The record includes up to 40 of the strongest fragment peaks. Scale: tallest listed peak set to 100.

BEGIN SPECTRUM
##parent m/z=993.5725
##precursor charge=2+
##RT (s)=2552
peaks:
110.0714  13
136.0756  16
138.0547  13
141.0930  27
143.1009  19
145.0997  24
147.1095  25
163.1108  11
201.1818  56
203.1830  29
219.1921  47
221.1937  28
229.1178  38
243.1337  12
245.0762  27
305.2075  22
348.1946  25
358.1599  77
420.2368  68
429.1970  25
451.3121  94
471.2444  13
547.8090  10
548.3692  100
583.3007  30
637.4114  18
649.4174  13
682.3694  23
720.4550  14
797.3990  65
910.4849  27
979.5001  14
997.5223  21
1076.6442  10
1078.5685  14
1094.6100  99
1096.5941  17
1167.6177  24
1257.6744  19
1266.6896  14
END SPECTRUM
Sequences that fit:
  [+304.2054]-DYVDISVAVATPK[+304.2054] (prob. 99%)
Molecular formula: C76[13C]14H148N20[15N]2O27
Theoretical neutral mass: 1985.1295 Da
Mass error: +0.5 ppm
Intensity explained: 49%
Bonds covered: 12 of 12
Stretches of unproven order: none
What each peak is: 548.3692 (y2), 451.3121 (y1), 420.2368 (b1), 797.3990 (b4), 229.1178 (internal DI), 583.3007 (b2), 910.4849 (b5), 1167.6177 (b8), 682.3694 (b3), 997.5223 (b6), 1096.5941 (b7), 136.0756 (imm(Y)), 1078.5685 (b7-18), 720.4550 (y4), 979.5001 (b6-18), 1266.6896 (b9), 649.4174 (y3), 1076.6442 (y8)

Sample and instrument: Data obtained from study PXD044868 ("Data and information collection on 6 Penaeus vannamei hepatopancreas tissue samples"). This one is from Penaeus vannamei. Experimental condition: material: hepatopancreas; treatment: white spot syndrome virus infection; time: 12 h post infection. Digest: trypsin. Recorded on Q Exactive HF.